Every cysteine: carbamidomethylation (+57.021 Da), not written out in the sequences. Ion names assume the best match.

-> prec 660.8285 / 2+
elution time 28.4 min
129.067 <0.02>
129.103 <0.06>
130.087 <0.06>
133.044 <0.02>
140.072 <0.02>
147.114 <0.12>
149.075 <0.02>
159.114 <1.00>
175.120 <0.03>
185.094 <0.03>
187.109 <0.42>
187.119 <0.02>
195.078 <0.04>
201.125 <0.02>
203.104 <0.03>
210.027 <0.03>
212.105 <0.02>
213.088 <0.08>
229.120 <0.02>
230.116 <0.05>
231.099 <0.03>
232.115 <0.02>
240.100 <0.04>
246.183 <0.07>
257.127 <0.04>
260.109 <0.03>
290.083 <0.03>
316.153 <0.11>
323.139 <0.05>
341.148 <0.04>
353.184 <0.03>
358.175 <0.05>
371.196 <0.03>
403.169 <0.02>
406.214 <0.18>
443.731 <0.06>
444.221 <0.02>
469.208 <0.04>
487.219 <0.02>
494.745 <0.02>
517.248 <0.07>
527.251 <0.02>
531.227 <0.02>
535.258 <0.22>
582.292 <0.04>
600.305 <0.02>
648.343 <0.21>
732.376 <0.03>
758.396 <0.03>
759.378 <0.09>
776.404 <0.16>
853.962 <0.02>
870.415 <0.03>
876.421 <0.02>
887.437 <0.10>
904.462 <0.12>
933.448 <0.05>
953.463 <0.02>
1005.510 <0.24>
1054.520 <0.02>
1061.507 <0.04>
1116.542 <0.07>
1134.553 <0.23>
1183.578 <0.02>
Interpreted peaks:
mz,ion
129.103,y1-H2O
130.087,y1-NH3
133.044,imm C(cam)
147.114,y1
159.114,a2
187.109,b2
201.125,internal VE-CO
203.104,internal ET-CO
212.105,internal TQ-H2O
213.088,internal ET-H2O
229.120,internal VE
230.116,internal TQ
231.099,internal ET
232.115,internal CV-CO
246.183,y2
257.127,internal QQ
260.109,internal CV
290.083,internal EC
316.153,b3
353.184,internal QLE-H2O
358.175,internal TQQ
371.196,internal QLE
403.169,internal LEC
406.214,y3
443.731,y7-H2O 2+
444.221,y7-NH3 2+
487.219,internal ETQQ
494.745,y8-NH3 2+
517.248,y4-H2O
527.251,b5-H2O
531.227,internal QLEC
535.258,y4
648.343,y5
758.396,y6-H2O
759.378,y6-NH3
776.404,y6
887.437,y7-NH3
904.462,y7
1005.510,y8
1116.542,y9-H2O
1134.553,y9
Call: SVETQQLECVK
Confidence: very strong
Alternatives: n/a
Error: +2.5 ppm
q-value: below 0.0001
Protein's organism: Trichoplusia ni
Measured neutral mass: 1319.642 Da
Residues the ladder does not order: S1-V2

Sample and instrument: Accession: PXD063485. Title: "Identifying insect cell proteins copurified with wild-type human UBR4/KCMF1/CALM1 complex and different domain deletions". The sample originates from Trichoplusia ni. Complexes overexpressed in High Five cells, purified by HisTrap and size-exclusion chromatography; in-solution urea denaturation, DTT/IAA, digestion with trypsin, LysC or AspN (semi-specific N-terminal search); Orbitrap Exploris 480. Recorded for this sample: strain: High Five cells; material: purified recombinant human UBR4/KCMF1/CALM1 complex with copurified insect proteins; extract: HisTrap affinity and size-exclusion purification. Proteins were cut into peptides with trypsin. Acquisition details: instrument Orbitrap Exploris 480, fragmentation HCD.